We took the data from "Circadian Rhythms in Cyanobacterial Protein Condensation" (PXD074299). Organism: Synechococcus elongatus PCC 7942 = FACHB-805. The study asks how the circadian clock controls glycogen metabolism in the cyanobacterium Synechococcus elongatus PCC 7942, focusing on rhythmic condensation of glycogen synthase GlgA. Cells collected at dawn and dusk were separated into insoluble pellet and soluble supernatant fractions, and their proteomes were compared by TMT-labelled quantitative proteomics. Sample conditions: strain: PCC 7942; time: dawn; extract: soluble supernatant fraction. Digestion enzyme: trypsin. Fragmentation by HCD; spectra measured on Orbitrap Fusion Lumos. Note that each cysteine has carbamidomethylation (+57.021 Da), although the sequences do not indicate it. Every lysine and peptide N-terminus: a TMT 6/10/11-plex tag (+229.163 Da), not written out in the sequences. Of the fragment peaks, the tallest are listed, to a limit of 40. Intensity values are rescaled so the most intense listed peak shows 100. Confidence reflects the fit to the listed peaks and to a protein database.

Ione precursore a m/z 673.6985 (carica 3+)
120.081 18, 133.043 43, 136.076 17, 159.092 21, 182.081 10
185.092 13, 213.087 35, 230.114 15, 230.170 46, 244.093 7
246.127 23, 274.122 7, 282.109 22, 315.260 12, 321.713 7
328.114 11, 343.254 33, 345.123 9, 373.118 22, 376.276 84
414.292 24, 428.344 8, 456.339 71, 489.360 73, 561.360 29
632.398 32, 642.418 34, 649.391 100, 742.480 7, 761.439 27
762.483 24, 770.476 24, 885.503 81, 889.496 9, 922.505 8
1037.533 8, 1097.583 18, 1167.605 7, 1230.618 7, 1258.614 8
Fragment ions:
133.04  immonium C(cam)
159.09  immonium W
185.09  int(DP-CO)
213.09  int(DP)
230.17  intact tag
244.09  int(QD)
246.13  int(CL-CO)
274.12  int(CL)
315.26  a1
328.11  int(DPD)
343.25  b1
373.12  int(PDC)
376.28  y1
428.34  a2
456.34  b2
489.36  y2
642.42  b3
649.39  y3
742.48  a4
770.48  b4
885.50  b5
922.51  y5
1037.53  y6
1097.58  b7
ID: LLWQDPDCLCLK
Chance of being right: 99%
Elemental formula: C85[13C]8H149N19[15N]2O24S2; Calculated mass: 2018.0735 Da; Mass error: +0.1 ppm; Explained intensity: 75%; Cleavages seen: 10 of 11; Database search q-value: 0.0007; Source protein: Hfq-related domain-containing protein (Synpcc7942_1926, Q31LW3); Residues: 65-76; Taxon: Synechococcus elongatus; Observed mass: 2018.074 Da